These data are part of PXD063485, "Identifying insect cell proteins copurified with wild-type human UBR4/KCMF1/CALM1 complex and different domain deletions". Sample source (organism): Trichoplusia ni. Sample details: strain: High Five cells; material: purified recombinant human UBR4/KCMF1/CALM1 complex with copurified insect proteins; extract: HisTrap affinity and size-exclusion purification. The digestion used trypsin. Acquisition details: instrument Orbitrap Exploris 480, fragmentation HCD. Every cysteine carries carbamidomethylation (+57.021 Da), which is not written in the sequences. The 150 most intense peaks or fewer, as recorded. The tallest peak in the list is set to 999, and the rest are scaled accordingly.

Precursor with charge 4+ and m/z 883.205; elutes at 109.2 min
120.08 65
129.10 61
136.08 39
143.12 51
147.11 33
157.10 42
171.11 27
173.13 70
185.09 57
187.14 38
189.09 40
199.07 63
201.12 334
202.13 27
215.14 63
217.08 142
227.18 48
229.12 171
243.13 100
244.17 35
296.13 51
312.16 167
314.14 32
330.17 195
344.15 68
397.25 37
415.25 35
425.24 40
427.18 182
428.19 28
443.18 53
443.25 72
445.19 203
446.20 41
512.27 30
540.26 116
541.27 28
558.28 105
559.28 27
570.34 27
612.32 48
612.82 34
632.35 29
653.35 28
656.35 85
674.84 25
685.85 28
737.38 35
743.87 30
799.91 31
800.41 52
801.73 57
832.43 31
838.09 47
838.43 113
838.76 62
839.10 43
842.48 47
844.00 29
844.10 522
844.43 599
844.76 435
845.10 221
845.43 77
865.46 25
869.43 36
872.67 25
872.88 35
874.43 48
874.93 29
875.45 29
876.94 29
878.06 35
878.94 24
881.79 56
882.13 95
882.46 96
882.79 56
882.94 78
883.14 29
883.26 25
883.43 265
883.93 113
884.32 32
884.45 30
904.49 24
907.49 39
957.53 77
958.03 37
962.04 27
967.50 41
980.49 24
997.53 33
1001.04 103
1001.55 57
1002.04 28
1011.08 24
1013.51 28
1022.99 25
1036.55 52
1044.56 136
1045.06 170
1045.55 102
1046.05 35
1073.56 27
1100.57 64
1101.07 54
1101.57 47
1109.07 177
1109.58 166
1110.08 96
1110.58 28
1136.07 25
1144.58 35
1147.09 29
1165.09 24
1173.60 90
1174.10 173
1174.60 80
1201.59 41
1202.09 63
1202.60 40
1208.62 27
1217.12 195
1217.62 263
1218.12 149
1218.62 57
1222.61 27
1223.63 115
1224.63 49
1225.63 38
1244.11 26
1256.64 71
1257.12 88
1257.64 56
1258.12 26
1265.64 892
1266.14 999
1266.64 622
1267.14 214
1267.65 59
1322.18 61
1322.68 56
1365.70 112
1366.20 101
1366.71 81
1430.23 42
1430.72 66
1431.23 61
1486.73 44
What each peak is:
y1-H2O 129.10
y1 147.11
internal PS-CO 157.10
internal PS 185.09
internal TL-CO 187.14
internal ST 189.09
internal DT-H2O 199.07
a2 201.12
a2 isotope 202.13
internal TL 215.14
internal DT 217.08
internal LI 227.18
b2 229.12
internal IE 243.13
internal PSE-H2O 296.13
internal IDT-H2O 312.16
internal PSE 314.14
internal IDT 330.17
b3 344.15
b4-H2O 427.18
b4-H2O isotope 428.19
internal PSEE 443.18
internal IDTL 443.25
b4 445.19
b4 isotope 446.20
b5-H2O 540.26
b5-H2O isotope 541.27
b5 558.28
b5 isotope 559.28
b6-H2O 653.35
b7 800.41
y14++ 842.48
y22+++ 844.10
y22+++ isotope 844.43
y22+++ 2nd isotope 844.76
y22+++ 3rd isotope 845.10
b8-H2O 869.43
precursor-NH3++++ 878.94
y16++ 957.53
y16++ isotope 958.03
y17++ 1001.04
y17++ isotope 1001.55
y17++ 2nd isotope 1002.04
y18++ 1044.56
y18++ isotope 1045.06
y18++ 2nd isotope 1045.55
y18++ 3rd isotope 1046.05
y19-NH3++ 1100.57
y19-NH3++ isotope 1101.07
y19-NH3++ 2nd isotope 1101.57
y19++ 1109.07
y19++ isotope 1109.58
y19++ 2nd isotope 1110.08
y19++ 3rd isotope 1110.58
y20-NH3++ 1165.09
y20++ 1173.60
y20++ isotope 1174.10
y20++ 2nd isotope 1174.60
y21-NH3++ 1208.62
y21++ 1217.12
y21++ isotope 1217.62
y21++ 2nd isotope 1218.12
y21++ 3rd isotope 1218.62
y22-H2O++ 1256.64
y22-NH3++ 1257.12
y22++ 1265.64
y22++ isotope 1266.14
y22++ 2nd isotope 1266.64
y22++ 3rd isotope 1267.14
y23++ 1322.18
y23++ isotope 1322.68
y24++ 1365.70
y24++ isotope 1366.20
y24++ 2nd isotope 1366.71
y25++ 1430.23
y25++ isotope 1430.72
y25++ 2nd isotope 1431.23
Top candidate: DIDTLIESLPSEESSTELQVQSLRRLEAENK - near certain
Modifications: none
Calculated monoisotopic mass: 3528.7795 Da
Bonds covered: 16 of 30
Species: Trichoplusia ni
Observed mass: 3528.791 Da